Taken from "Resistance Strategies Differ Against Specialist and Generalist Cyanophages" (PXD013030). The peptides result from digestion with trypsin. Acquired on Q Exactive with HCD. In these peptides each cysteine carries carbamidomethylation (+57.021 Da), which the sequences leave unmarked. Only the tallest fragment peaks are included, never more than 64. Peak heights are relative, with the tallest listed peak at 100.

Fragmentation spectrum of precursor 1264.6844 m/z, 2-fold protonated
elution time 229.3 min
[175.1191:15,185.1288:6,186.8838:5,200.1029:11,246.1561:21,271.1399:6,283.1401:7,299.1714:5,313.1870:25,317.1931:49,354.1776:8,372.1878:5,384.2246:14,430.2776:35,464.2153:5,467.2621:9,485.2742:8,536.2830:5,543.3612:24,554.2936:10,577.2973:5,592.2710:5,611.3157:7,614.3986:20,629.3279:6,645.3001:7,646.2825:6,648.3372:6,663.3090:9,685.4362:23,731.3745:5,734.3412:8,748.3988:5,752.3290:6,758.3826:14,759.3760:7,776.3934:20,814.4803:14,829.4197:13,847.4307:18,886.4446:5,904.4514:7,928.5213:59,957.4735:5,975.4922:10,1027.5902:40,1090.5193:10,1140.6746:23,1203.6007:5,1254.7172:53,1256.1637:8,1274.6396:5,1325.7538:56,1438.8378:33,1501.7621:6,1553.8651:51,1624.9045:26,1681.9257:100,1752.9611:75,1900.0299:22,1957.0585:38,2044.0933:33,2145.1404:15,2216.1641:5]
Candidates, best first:
#1 IAQATSGFAGADLANLVNEAALLAAR, probability 99%
Modifications: none
Precursor error: +5.8 ppm
Explained intensity: 92%
Observed mass: 2527.354 Da
Stretches of unproven order: I1-A2
Assigned peaks:
[175.1191:15 y1,185.1288:6 b2,186.8838:5 ?,200.1029:11 internal AQ,246.1561:21 y2,271.1399:6 internal AQA,283.1401:7 ?,299.1714:5 internal LAN,313.1870:25 b3,317.1931:49 y3,354.1776:8 ?,372.1878:5 internal AQAT,384.2246:14 b4,430.2776:35 y4,464.2153:5 ?,467.2621:9 b5-H2O,485.2742:8 b5,536.2830:5 ?,543.3612:24 y5,554.2936:10 b6-H2O,577.2973:5 ?,592.2710:5 ?,611.3157:7 b7-H2O,614.3986:20 y6,629.3279:6 b7,645.3001:7 ?,646.2825:6 ?,648.3372:6 ?,663.3090:9 ?,685.4362:23 y7,731.3745:5 ?,734.3412:8 ?,748.3988:5 a8,752.3290:6 ?,758.3826:14 b8-H2O,759.3760:7 ?,776.3934:20 b8,814.4803:14 y8,829.4197:13 b9-H2O,847.4307:18 b9,886.4446:5 b10-H2O,904.4514:7 b10,928.5213:59 y9,957.4735:5 b11-H2O,975.4922:10 b11,1027.5902:40 y10,1090.5193:10 b12,1140.6746:23 y11,1203.6007:5 b13,1254.7172:53 y12,1256.1637:8 prec-NH3(2+),1274.6396:5 b14,1325.7538:56 y13,1438.8378:33 y14,1501.7621:6 b16,1553.8651:51 y15,1624.9045:26 y16,1681.9257:100 y17,1752.9611:75 y18,1900.0299:22 y19,1957.0585:38 y20,2044.0933:33 y21,2145.1404:15 y22,2216.1641:5 y23]